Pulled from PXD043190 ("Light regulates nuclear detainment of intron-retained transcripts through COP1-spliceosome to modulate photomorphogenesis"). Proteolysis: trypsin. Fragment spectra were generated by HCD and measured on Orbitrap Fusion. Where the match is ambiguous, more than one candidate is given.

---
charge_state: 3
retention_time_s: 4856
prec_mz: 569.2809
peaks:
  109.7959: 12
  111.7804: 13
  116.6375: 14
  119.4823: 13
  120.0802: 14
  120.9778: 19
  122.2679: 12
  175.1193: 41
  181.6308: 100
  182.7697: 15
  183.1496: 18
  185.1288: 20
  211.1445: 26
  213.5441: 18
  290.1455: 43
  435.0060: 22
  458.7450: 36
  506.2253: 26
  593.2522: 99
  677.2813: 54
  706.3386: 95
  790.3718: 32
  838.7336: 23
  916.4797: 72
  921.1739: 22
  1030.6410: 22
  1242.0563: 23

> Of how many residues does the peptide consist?
15 amino acid residues.

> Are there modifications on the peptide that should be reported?
Yes, the peptide bears oxidation on M5.

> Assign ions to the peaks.
y1 = 175.1193, y2 = 290.1455, y4 = 506.2253, y5 = 593.2522, y6 = 706.3386, y8 = 916.4797, y8++ = 458.7450, b2 = 185.1288, b6 = 677.2813, b7 = 790.3718, LP-CO internal = 183.1496, LP internal = 211.1445

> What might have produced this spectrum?
LAETM(ox)DLPIISTDDR 0.99

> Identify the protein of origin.
Importin N-terminal domain-containing protein (AXX17_At3g08530, A0A178VBV4), residues 558 to 572; the same sequence is also encoded elsewhere (other genes: 9).

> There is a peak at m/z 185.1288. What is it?
Peak m/z 185.1288 -> b2: the first 2 residues (LA), charge 1+.

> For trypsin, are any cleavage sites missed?
No missed sites.